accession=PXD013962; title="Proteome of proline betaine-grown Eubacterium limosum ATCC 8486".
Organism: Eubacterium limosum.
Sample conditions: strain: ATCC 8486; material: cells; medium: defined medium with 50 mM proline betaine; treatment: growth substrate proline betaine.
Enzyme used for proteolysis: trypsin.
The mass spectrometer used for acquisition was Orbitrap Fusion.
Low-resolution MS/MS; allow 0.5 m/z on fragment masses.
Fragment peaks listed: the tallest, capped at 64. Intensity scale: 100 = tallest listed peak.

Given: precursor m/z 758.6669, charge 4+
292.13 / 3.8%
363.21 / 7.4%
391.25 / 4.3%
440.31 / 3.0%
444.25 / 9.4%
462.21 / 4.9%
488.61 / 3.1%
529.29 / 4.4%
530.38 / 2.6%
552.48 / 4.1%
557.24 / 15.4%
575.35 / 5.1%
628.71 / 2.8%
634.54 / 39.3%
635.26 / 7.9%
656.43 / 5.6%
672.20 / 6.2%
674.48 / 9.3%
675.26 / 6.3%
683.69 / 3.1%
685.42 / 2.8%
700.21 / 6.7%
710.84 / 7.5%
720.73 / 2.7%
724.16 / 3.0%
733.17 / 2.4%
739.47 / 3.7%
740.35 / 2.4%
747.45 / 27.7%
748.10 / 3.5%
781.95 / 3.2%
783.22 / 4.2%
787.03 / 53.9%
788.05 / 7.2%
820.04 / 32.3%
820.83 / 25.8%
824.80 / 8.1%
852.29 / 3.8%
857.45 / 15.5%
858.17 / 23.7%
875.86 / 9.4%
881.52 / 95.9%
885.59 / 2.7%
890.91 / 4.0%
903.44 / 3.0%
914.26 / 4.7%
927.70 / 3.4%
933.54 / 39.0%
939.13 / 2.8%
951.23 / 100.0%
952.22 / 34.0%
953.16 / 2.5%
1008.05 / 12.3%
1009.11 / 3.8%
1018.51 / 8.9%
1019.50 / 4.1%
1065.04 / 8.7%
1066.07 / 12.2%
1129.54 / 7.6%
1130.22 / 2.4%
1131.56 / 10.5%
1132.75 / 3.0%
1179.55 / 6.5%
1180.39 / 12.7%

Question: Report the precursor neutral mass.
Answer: A neutral mass of 3030.638 Da follows from (m/z − 1.00728) × 4.

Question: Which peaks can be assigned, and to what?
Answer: y6 at 685.42, y15++ at 824.80, y18++ +PGV at 951.23, y18+++ at 634.54, y19++ +I at 1008.05, y20++ +D at 1065.04, y22++ +TQ at 1179.55, y22+++ at 787.03, y23+++ +V at 820.04, y24+++ +L at 857.45, y25+++ +A at 881.52, y27+++ +GV at 933.54, b3 +SFG at 292.13, b4 +V at 391.25, b5 +A at 462.21, b6 +L at 575.35, b7 +V at 674.48, b9 +TQ at 903.44, b10 +D at 1018.51, b11 +I at 1131.56, b5-H2O at 444.25, b6-H2O at 557.24, b7-H2O at 656.43, a8 or y21-H2O+++ at 747.45, b10 iso1 at 1019.50, b11 iso1 at 1132.75

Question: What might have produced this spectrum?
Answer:
- SFGVALVTQDIPGVAVIIGEHKDPEQLAK (99%)

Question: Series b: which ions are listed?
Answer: b3, b4, b5, b6, b7, b9, b10 and b11.